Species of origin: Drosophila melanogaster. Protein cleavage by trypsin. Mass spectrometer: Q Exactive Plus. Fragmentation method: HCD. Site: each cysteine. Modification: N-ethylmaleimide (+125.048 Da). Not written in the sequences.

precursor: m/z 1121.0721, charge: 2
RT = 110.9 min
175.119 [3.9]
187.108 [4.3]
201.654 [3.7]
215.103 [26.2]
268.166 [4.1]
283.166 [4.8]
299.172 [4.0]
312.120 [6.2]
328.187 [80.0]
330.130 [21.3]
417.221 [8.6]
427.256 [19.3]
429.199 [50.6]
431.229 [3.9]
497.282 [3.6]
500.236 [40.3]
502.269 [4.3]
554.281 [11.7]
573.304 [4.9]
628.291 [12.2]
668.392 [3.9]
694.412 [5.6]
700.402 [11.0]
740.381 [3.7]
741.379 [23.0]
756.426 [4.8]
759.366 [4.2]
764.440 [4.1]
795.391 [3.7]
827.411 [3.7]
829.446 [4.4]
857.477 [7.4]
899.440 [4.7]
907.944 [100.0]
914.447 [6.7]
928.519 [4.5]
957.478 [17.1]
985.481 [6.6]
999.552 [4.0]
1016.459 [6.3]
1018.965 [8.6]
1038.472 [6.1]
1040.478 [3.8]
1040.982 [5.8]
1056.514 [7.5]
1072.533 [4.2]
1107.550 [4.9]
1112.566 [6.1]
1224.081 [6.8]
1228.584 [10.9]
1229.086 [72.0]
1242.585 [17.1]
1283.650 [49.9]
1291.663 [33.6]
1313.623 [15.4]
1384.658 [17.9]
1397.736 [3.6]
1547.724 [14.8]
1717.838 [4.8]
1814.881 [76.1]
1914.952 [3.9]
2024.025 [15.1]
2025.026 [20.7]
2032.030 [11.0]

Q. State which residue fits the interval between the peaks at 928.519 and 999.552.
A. They sit 71.033 apart, and that matches alanine (A) (residue mass 71.037).

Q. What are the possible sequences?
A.
- DVIVPGLYAAGEAASSSVHGANR: 0.99

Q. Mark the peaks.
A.
175.12  y1
187.11  a2
215.10  b2
268.17  internal-PGL
328.19  b3
417.22  y4
427.26  b4
431.23  internal-PGLY
502.27  internal-PGLYA
554.28  y5
573.30  internal-PGLYAA
694.41  b7
740.38  y7
827.41  y8
857.48  b8
907.94  y19++
914.45  y9
928.52  b9
957.48  y20++
985.48  y10
999.55  b10
1056.51  y11
1242.59  y13
1313.62  y14
1384.66  y15
1547.72  y16
1717.84  y18
1814.88  y19

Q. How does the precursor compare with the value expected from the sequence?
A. The calculated m/z equals 1121.0666; accordingly, the error equals +4.9 ppm.

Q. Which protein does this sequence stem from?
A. Succinate dehydrogenase [ubiquinone] flavoprotein subunit, mitochondrial (SdhA, Q94523), residues 427 to 449.